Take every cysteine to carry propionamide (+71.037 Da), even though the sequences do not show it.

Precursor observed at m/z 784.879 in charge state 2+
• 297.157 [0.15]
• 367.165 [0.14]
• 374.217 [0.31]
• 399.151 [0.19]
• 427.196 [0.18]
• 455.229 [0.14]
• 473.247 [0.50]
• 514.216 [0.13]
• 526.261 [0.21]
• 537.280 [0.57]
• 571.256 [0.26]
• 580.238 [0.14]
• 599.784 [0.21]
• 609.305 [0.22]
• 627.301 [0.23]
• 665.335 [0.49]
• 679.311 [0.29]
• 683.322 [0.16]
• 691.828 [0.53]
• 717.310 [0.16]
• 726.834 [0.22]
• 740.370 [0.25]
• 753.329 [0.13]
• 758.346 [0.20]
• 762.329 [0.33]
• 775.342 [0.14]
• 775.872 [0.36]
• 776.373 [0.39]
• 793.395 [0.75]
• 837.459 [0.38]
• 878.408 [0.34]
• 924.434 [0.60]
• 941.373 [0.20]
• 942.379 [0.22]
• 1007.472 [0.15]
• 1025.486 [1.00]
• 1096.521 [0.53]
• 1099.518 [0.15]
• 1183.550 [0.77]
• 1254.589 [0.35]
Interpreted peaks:
ion	m/z
y8	1025.486
y10	1183.550
y6	793.395
y7	924.434
y4	537.280
y9	1096.521
y12++	691.828
y5	665.335
b8	776.373
p-H2O++	775.872
y11	1254.589
y3	374.217
b7-H2O	627.301
y13-NH3++	726.834
b6-H2O	526.261
b8-H2O	758.346
y12-NH3++	683.322
b3-H2O	297.157
y8-H2O	1007.472
b5-H2O	455.229
Proposed peptide: VSQASATMQQYAQR [0.99]
Mods: none; Elemental formula: C64H105N21O23S; Intensity explained: 64%; Source protein: Oxidation resistance protein 1 (OXR1, Q8N573); Residues: 572-585; Cleavage: one end was not made by the enzyme

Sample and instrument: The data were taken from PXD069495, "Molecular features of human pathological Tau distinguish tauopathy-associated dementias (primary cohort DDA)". Organism(s): Homo sapiens. The peptides result from digestion with trypsin. MS used: timsTOF Pro.